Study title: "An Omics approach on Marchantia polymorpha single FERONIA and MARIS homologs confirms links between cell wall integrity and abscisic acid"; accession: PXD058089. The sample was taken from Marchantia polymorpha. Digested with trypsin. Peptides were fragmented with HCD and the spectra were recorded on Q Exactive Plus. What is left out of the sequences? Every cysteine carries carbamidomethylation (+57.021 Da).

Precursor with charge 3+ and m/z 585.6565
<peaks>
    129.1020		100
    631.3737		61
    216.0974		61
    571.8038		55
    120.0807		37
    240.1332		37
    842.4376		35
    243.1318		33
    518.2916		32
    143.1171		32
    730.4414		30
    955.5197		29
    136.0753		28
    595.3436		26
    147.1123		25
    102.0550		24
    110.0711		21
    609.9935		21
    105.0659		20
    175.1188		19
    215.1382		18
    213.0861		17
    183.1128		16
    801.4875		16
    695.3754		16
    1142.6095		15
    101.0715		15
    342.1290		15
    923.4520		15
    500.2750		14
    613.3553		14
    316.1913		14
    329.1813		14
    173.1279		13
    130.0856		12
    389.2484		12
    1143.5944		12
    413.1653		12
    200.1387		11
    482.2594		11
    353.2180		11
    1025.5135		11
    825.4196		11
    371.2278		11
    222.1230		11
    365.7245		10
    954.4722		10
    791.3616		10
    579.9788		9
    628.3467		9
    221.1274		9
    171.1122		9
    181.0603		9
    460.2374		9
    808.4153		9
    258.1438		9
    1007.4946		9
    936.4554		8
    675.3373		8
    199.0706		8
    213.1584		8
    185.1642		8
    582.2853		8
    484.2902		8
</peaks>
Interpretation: EKLEIPDEAVIENKK [99%]
Mods: none; Monoisotopic mass: 1753.9462 Da; Error: +0.8 ppm; Explained intensity: 62%; Bonds covered: 10 of 14; From protein: UTP--glucose-1-phosphate uridylyltransferase (AXG93_267s1180, A0A176VMI2); Protein positions: 452-466; Measured neutral mass: 1753.948 Da; Residues the ladder does not order: E1-K2, P6-E8, N13-K14
Labelled peaks: 147.11 (y1); 389.25 (y3); 518.29 (y4); 631.37 (y5); 316.19 (y5^2); 730.44 (y6); 365.72 (y6^2); 801.49 (y7); 1142.61 (y10); 571.80 (y10^2); 628.35 (y11^2); 258.14 (b2); 371.23 (b3); 500.28 (b4); 613.36 (b5); 954.47 (b8); 1025.51 (b9); 129.10 (y1-H2O); 130.09 (y1-NH3); 240.13 (b2-H2O); 353.22 (b3-H2O); 482.26 (b4-H2O); 595.34 (b5-H2O); 808.42 (b7-NH3); 936.46 (b8-H2O); 1007.49 (b9-H2O); 675.34 (b12-NH3^2); 102.06 (a1); 579.98 (prec-NH3^3); 143.12 (int(AV-CO)); 171.11 (int(AV)); 185.16 (int(VI-CO)); 213.09 (int(PD)); 213.16 (int(VI)); 215.14 (int(LE-CO)); 243.13 (int(LE)); 342.13 (int(PDE)); 413.17 (int(PDEA))
Further peaks fit a co-eluting peptide: SQLFINSYAK [z=2] - 216.10 (b2); 329.18 (b3); 582.29 (y5); 842.44 (y7); 955.52 (y8)